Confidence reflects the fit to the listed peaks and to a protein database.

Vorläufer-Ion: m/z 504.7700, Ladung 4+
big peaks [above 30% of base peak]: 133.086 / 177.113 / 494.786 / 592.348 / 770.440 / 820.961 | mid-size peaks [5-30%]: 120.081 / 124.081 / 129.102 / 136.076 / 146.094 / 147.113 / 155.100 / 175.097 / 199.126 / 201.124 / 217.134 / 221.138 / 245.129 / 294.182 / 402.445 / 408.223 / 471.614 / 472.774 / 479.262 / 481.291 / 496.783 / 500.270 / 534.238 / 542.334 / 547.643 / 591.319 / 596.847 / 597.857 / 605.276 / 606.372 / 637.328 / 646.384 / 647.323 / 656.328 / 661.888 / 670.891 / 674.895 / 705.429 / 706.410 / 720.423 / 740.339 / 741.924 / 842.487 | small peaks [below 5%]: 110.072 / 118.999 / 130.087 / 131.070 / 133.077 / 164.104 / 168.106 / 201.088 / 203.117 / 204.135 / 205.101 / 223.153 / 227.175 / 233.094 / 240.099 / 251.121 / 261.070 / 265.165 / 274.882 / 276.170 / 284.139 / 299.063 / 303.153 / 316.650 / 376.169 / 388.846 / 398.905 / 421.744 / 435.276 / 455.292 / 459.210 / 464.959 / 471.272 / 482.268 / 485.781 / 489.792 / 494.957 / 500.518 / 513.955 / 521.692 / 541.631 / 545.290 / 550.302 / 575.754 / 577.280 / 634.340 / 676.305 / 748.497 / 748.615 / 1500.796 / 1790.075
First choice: PFMTGAAEQIKHILANFK
Match probability: 0.90
Competing matches: none found
Modified residues: none | Mass error: -7.6 ppm | Share of listed intensity explained: 47% | Bonds covered: 15 of 17 | Observed mass: 2015.051 Da
Annotation:
  110.072 imm(H)
  120.081 imm(F)
  129.102 y1-H2O
  130.087 y1-NH3
  147.113 y1
  201.088 int AE
  205.101 int MT-CO
  217.134 a2
  227.175 int IL
  233.094 int MT
  245.129 b2
  276.170 y2-H2O
  294.182 y2
  376.169 b3
  408.223 y3
  421.744 y7(2+)
  459.210 b4-H2O
  471.272 y12(3+)
  479.262 y4
  494.957 y13(3+)
  500.270 parent-H2O(4+)
  500.518 parent-NH3(4+)
  513.955 y14(3+)
  534.238 b5
  542.334 y9(2+)
  547.643 y15(3+)
  577.280 a6
  591.319 y16(3+)
  592.348 y5
  597.857 y10-NH3(2+)
  605.276 b6
  606.372 y10(2+)
  647.323 b12-H2O(2+)
  656.328 b12(2+)
  661.888 y11-H2O(2+)
  670.891 y11(2+)
  676.305 b7
  705.429 y6
  706.410 y12(2+)
  741.924 y13(2+)
  770.440 y14(2+)
  820.961 y15(2+)
  842.487 y7

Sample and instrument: The sample is from Homo sapiens. The protease used was trypsin. Fragmentation = HCD.